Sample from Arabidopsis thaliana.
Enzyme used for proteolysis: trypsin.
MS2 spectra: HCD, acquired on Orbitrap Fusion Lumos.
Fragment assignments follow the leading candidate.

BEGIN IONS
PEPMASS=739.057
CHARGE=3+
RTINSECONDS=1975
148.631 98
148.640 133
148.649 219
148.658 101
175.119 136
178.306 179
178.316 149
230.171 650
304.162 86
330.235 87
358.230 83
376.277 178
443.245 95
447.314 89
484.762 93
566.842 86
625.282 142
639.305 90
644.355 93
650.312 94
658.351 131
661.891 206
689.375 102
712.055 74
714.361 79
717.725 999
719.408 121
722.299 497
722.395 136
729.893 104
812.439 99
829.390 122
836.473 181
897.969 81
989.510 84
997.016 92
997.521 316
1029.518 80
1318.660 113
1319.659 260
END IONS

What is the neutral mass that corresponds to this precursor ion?
With 1.00728 as the proton mass, (m/z − 1.00728) × 3 = 2214.149 Da.

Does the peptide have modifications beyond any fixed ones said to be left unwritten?
Yes, record a TMT 6/10/11-plex tag on the N-terminus, oxidation on M2, a TMT 6/10/11-plex tag on K7 and a TMT 6/10/11-plex tag on K13.

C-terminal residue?
That is lysine (K).

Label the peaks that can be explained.
376.28 = y1+; 447.31 = y2+; 836.47 = y5+; 661.89 = y7++; 719.41 = y8++; 812.44 = y10++; 358.23 = b1+; 722.40 = y4-NH3+; 714.36 = b5-CH4SO+; 829.39 = b6-CH4SO+; 330.24 = a1+; 717.73 = p-CH4SO+++; 230.17 = intact tag

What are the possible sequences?
  (tmt)-QM(ox)SADDK(tmt)EPYEAK(tmt): 99%

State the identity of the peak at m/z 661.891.
m/z 661.891 is identified as y7++, representing the last 7 residues (KEPYEAK), charge 2+.

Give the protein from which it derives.
FACT complex subunit SSRP1 (SSRP1, Q05153), residues 602 to 614.

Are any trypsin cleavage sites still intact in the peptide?
1, located after K7.